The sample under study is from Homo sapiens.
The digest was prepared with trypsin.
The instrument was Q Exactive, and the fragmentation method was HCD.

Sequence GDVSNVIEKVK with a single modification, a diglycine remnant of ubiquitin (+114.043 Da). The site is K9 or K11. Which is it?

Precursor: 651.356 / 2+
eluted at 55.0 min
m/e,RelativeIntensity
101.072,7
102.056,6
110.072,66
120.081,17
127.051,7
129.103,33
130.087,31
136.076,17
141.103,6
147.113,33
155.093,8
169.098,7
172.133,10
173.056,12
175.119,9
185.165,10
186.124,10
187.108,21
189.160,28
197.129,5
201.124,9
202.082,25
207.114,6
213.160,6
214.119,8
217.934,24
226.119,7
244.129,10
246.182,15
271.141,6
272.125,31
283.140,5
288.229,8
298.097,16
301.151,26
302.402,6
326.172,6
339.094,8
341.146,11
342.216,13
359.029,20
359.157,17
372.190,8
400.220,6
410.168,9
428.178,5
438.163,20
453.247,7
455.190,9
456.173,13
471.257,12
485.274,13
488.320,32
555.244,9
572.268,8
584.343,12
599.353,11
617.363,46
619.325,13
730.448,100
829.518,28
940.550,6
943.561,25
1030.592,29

The modification sits at K9, so the peptide is GDVSNVIEK[GG]VK. The modification must be on K9, not on K11, to fit y1 at 147.113 and y2 at 246.182.

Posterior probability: 99%
Marked peaks: 102.056 Imm-E, 129.103 y1-H2O, 130.087 y1-NH3, 147.113 y1, 169.098 int VS-H2O, 173.056 b2, 185.165 int VI-CO, 186.124 int NV-CO, 187.108 int VS, 202.082 int SN, 213.160 int VI, 214.119 int NV, 244.129 a3, 246.182 y2, 272.125 b3, 283.140 int VSN-H2O, 301.151 int VSN, 341.146 b4-H2O, 342.216 int K[GG]V, 359.157 b4, 372.190 int EK[GG], 400.220 int VSNV, 453.247 int EK[GG]V-H2O, 455.190 b5-H2O, 456.173 b5-NH3, 471.257 int EK[GG]V, 485.274 int IEK[GG], 488.320 y3, 555.244 b6-NH3, 572.268 b6, 584.343 int VIEK[GG], 599.353 y4-H2O, 617.363 y4, 730.448 y5, 829.518 y6, 943.561 y7, 1030.592 y8